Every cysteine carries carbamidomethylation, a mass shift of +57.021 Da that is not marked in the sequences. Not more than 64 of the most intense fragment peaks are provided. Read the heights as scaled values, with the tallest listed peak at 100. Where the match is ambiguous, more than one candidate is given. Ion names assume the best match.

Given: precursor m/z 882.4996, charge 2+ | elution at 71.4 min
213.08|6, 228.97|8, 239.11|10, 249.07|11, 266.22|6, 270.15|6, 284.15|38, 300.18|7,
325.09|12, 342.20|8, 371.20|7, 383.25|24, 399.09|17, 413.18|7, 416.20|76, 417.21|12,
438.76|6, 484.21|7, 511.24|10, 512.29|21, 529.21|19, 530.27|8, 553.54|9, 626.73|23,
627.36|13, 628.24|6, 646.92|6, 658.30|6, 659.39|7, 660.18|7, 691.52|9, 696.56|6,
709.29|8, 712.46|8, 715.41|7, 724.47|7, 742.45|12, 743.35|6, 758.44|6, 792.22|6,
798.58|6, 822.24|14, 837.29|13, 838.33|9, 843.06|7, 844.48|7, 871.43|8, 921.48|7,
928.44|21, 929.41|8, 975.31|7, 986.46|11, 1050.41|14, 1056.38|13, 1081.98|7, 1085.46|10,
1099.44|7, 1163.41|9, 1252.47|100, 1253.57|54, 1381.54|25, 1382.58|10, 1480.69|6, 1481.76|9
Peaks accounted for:
- b3-H2O, 266.22
- b3, 284.15
- b4, 383.25
- y4-NH3, 399.09
- y4, 416.20
- y4 M+1, 417.21
- a5, 484.21
- y5-H2O, 511.24
- b5, 512.29
- y5, 529.21
- y5 M+1, 530.27
- y13²⁺, 626.73
- y14²⁺, 691.52
- y8-H2O, 724.47
- y8, 742.45
- y8 M+1, 743.35
- y9, 871.43
- y10, 928.44
- y10 M+1, 929.41
- y11, 1056.38
- y13, 1252.47
- y13 M+1, 1253.57
- y14, 1381.54
- y14 M+1, 1382.58
- y15, 1480.69
Hits:
  GIIVEPVQGEGGVIPATK	99%
Mass error: +1.0 ppm | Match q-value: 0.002 | Organism: Filifactor alocis | Order not shown by the fragments: G1-I3, P6-V7, G11-V13, P15-K18

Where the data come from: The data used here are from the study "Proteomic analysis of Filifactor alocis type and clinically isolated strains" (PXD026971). The sample material stems from Filifactor alocis. Sample details: material: cells; medium: fastidious anaerobe agar; time: 3 days; extract: tryptic digest (PreOmics iST). Digest: trypsin. Instrument used: Orbitrap Fusion. Fragmentation used: HCD. Expect fragment mass errors of up to 0.5 m/z.